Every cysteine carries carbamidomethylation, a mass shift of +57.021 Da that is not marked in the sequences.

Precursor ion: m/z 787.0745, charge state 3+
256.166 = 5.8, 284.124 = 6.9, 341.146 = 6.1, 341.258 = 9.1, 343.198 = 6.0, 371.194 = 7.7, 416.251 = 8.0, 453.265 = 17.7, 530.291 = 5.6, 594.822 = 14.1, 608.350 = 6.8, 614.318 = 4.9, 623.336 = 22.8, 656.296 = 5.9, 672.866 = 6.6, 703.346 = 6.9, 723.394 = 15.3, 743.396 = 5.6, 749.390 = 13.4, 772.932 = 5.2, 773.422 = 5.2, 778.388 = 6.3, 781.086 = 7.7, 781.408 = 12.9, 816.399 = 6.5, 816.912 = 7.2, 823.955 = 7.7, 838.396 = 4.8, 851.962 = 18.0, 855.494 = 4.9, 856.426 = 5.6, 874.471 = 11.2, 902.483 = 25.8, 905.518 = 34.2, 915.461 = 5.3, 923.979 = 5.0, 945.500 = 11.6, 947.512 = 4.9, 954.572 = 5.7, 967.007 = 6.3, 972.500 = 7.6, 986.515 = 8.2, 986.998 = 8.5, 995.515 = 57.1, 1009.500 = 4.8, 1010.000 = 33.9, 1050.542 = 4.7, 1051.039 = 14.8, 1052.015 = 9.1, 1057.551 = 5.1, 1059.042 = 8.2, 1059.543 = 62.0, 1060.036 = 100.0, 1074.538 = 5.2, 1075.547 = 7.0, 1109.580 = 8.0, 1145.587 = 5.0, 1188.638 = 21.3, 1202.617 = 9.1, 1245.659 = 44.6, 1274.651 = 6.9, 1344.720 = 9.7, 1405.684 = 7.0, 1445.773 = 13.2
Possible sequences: none found
Neutral mass: 2358.202 Da

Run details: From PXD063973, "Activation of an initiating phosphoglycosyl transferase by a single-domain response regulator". Organism of origin: Myxococcus xanthus DK 1622. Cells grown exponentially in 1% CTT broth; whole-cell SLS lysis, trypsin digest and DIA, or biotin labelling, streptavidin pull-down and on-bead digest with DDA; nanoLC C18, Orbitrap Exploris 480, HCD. Sample details: strain: DK1622 background; material: cells. The protease here was trypsin. Which instrument and fragmentation? Orbitrap Exploris 480 and HCD.